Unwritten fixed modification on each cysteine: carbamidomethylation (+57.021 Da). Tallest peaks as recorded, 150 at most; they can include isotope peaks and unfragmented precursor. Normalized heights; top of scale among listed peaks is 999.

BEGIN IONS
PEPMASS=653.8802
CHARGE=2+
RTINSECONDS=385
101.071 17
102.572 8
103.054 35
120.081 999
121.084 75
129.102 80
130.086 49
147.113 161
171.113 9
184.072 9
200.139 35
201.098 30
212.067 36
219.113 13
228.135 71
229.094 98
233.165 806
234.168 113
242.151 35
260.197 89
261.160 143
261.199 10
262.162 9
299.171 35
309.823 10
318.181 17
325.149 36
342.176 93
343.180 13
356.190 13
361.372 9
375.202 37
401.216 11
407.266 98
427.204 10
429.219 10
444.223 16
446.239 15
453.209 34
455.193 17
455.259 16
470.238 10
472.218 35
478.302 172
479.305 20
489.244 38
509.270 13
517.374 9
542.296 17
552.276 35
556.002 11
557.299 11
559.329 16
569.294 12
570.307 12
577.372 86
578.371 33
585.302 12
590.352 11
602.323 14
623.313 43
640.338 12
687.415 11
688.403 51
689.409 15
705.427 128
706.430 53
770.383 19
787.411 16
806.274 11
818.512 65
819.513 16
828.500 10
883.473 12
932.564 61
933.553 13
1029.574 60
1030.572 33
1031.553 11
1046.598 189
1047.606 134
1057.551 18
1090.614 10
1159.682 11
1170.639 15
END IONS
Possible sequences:
- FINNLQVAFLK (unlikely)
- FINNLQVAFIK (unlikely)
- FINNIQVAFLK (unlikely)
Ion assignments (first sequence): 101.07 = Q immonium, 120.08 = F immonium, 121.08 = F immonium M+1, 129.10 = y1-H2O, 130.09 = y1-NH3, 147.11 = y1, 171.11 = int VA, 200.14 = int IN-CO, 201.10 = int NN-CO, 219.11 = int AF, 228.14 = int IN, 229.09 = int NN, 233.17 = a2, 234.17 = a2 M+1, 242.15 = int LQ, 260.20 = y2, 261.16 = b2, 261.20 = y2 M+1, 262.16 = b2 M+1, 299.17 = int QVA, 318.18 = int VAF, 342.18 = int INN, 343.18 = int INN M+1, 356.19 = int NLQ, 375.20 = b3, 407.27 = y3, 446.24 = int QVAF, 455.26 = int INNL, 470.24 = int NNLQ, 472.22 = b4-NH3, 478.30 = y4, 479.31 = y4 M+1, 489.24 = b4, 577.37 = y5, 578.37 = y5 M+1, 585.30 = b5-NH3, 602.32 = b5, 688.40 = y6-NH3, 689.41 = y6-NH3 M+1, 705.43 = y6, 706.43 = y6 M+1, 818.51 = y7, 819.51 = y7 M+1, 883.47 = b8-NH3, 932.56 = y8, 933.55 = y8 M+1, 1046.60 = y9, 1047.61 = y9 M+1, 1159.68 = y10

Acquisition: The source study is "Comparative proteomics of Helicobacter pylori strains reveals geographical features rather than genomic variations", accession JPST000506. Sample details: organism: Helicobacter pylori. The proteins had been digested by trypsin.